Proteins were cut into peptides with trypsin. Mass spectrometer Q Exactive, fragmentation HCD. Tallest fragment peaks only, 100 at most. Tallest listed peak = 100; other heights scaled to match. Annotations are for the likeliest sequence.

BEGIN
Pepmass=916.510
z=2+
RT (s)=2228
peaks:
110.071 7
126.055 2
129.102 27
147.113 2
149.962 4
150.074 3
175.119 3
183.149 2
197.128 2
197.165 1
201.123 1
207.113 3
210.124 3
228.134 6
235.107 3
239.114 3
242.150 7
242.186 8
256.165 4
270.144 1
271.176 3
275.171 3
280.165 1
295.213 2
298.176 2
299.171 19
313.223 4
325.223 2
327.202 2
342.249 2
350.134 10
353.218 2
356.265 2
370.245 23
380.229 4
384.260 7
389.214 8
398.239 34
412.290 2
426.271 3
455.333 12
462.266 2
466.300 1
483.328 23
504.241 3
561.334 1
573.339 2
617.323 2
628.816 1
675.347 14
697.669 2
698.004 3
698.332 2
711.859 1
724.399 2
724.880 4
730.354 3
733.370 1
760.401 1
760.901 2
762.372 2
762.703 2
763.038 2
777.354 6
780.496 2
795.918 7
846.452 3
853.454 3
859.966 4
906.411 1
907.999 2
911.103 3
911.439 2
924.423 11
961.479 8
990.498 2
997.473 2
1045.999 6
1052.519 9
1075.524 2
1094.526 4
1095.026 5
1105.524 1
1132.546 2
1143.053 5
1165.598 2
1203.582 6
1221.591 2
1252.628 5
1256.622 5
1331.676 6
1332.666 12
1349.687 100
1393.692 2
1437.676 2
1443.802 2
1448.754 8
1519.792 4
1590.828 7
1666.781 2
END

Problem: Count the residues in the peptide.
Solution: 17 residues long.

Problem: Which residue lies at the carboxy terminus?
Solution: Lysine (K)

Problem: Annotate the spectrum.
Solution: {"147.113": "y1", "275.171": "y3", "389.214": "y4", "504.241": "y5", "617.323": "y6", "777.354": "y7", "924.423": "y8", "1052.519": "y9", "1165.598": "y10", "1252.628": "y11", "1349.687": "y12", "675.347": "y12^2", "1448.754": "y13", "724.880": "y13^2", "1519.792": "y14", "760.401": "y14^2", "1590.828": "y15", "795.918": "y15^2", "859.966": "y16^2", "242.186": "b2", "313.223": "b3", "384.260": "b4", "483.328": "b5", "780.496": "b8", "1443.802": "b13", "129.102": "y1-18", "201.123": "y2-17", "906.411": "y8-18", "1331.676": "y12-18", "1332.666": "y12-17", "295.213": "b3-18", "466.300": "b5-17", "356.265": "a4", "455.333": "a5", "907.999": "prec-17^2", "197.128": "internal-VP", "242.150": "internal-AAV", "271.176": "internal-KAA", "280.165": "internal-PSI-18", "298.176": "internal-PSI", "370.245": "internal-KAAV", "426.271": "internal-PSIK", "573.339": "internal-PSIKF", "733.370": "internal-PSIKFC(+57.02)", "760.901": "y14^2 isotope"}

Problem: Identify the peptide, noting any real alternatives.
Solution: {"IKAAVPSIKFC(+57.02)LDNGAK": "99%"}

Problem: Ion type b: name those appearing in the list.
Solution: b2, b3, b4, b5, b8 and b13.

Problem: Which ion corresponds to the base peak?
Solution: m/z 1349.687 is identified as y12, representing the last 12 residues (PSIKFCLDNGAK), charge 1+.